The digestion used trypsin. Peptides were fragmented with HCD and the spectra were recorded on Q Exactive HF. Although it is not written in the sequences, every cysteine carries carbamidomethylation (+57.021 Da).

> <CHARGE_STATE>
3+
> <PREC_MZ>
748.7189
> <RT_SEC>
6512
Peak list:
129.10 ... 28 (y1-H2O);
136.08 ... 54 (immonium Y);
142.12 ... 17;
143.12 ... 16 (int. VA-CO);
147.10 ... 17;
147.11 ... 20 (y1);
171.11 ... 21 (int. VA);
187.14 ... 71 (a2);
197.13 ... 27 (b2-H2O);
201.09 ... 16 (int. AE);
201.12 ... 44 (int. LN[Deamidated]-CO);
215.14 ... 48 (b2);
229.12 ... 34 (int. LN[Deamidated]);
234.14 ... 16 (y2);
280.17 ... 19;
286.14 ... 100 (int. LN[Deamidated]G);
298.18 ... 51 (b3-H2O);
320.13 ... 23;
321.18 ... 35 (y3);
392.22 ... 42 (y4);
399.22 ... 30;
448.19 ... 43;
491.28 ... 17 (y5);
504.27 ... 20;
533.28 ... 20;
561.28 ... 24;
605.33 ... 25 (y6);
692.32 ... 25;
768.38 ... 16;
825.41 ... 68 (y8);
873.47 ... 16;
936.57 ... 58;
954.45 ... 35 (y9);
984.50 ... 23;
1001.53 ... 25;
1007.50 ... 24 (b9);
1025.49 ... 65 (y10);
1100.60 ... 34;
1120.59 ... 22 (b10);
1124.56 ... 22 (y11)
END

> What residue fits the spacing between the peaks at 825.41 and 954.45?
The spacing comes out at 129.04. That corresponds to glutamate (E), residue mass 129.04.

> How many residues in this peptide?
Length: 21 residues.

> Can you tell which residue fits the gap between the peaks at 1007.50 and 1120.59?
The spacing comes out at 113.09. That corresponds to leucine or isoleucine (L/I), residue mass 113.08.

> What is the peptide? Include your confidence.
LTTLN[Deamidated]GKDYLVAEGYNVASSK
Confidence: fairly high

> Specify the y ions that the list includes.
y1, y2, y3, y4, y5, y6, y8, y9, y10 and y11.

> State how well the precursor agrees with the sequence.
theoretical_mz=748.7180; error=+1.2 ppm.

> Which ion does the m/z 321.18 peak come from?
At m/z 321.18 the ion is y3, which denotes the last 3 residues (SSK), charge 1+.